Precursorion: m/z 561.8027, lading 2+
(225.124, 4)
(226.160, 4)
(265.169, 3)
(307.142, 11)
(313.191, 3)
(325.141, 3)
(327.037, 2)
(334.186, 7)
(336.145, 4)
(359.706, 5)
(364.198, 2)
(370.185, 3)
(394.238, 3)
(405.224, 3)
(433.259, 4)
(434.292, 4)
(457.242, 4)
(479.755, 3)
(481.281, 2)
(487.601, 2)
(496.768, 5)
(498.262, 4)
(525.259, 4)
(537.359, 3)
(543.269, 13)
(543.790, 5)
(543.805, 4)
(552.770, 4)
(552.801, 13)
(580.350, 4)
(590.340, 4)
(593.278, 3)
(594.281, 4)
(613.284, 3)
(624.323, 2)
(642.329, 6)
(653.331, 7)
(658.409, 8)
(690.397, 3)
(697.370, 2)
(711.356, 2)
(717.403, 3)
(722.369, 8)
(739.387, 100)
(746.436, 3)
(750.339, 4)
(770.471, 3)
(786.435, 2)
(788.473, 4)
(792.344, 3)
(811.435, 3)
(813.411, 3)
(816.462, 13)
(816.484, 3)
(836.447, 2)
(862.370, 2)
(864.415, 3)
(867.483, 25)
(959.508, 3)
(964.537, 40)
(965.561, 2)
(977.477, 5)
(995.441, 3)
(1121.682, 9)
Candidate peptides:
* ASPKPVHVC(cam)K, probability 0.99
Monoisotopic mass: 1121.6015 Da; Mass error: -9.5 ppm; Matched intensity: 60%; Cleavages seen: 7 of 9; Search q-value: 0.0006; Protein's organism: Mus musculus; Neutral mass: 1121.591 Da; Residues whose order the peaks leave open: A1-S2, C9-K10
Peak labels: y2 = 307.142, y4 = 543.269, y5 = 642.329, y6 = 739.387, y7 = 867.483, y8 = 964.537, b5 = 481.281, b6 = 580.350, b7 = 717.403, b8 = 816.462, y4-H2O = 525.259, y6-NH3 = 722.369, b9-H2O^2+ = 479.755, a8 = 788.473, precursor-H2O^2+ = 552.801, internal PVH = 334.186

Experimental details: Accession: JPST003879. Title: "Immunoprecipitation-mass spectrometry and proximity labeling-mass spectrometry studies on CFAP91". Organism: Mus musculus. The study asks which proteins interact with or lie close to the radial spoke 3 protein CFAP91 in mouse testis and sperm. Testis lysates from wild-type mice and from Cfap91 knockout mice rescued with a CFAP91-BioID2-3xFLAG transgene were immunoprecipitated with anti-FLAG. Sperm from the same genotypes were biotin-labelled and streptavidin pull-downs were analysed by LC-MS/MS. Conditions of this sample: method: nanoLC-MS/MS, timsTOF Pro. The protease here was trypsin.